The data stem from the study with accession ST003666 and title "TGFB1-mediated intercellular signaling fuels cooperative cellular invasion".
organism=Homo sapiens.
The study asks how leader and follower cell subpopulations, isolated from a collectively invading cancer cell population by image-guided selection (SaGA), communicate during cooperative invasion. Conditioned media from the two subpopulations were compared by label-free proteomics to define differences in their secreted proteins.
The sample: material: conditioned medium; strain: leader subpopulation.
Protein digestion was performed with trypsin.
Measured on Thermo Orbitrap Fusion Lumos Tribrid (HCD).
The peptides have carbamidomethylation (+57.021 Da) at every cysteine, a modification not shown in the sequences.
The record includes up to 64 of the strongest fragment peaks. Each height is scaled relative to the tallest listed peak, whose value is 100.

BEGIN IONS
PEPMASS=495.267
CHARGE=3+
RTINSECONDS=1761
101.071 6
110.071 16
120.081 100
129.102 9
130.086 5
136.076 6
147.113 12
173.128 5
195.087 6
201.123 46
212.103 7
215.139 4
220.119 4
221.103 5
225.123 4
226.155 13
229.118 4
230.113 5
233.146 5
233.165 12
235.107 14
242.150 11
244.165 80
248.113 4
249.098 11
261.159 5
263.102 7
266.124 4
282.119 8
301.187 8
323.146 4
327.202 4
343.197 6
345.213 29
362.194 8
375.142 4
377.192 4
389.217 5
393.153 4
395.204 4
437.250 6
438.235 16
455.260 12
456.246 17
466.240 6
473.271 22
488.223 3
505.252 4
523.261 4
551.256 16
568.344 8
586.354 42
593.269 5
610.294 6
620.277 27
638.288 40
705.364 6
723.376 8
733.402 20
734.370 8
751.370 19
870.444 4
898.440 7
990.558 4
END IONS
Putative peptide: DLQHGSLFLQTPK [high]
Modifications: none
Elemental formula: C67H106N18O20
Bond coverage: 10 of 12
Organism: Homo sapiens
Order not fixed by the main ion series: D1-L2, Q3-H4
Peak labels: y(1) (147.11) | y(2) (244.17) | y(3) (345.21) | y(4) (473.27) | y(5) (586.35) | y(9) (990.56) | b(2) (229.12) | b(5) (551.26) | b(6) (638.29) | b(7) (751.37) | b(8) (898.44) | y(1)-H2O (129.10) | y(1)-NH3 (130.09) | y(2)-H2O (226.16) | y(3)-H2O (327.20) | y(4)-H2O (455.26) | y(4)-NH3 (456.25) | y(5)-H2O (568.34) | b(6)-H2O (620.28) | a(2) (201.12) | a(5) (523.26) | a(6) (610.29) | a(7) (723.38) | a(8) (870.44) | int. HG (195.09) | int. QT-H2O (212.10) | int. QT (230.11) | int. LF-CO (233.17) | int. LQ (242.15) | int. LF (261.16) | int. QH (266.12) | int. HGS (282.12) | int. QHG (323.15) | int. LQT (343.20) | int. FLQ (389.22) | int. HGSL (395.20) | Q immonium (101.07) | H immonium (110.07) | F immonium (120.08)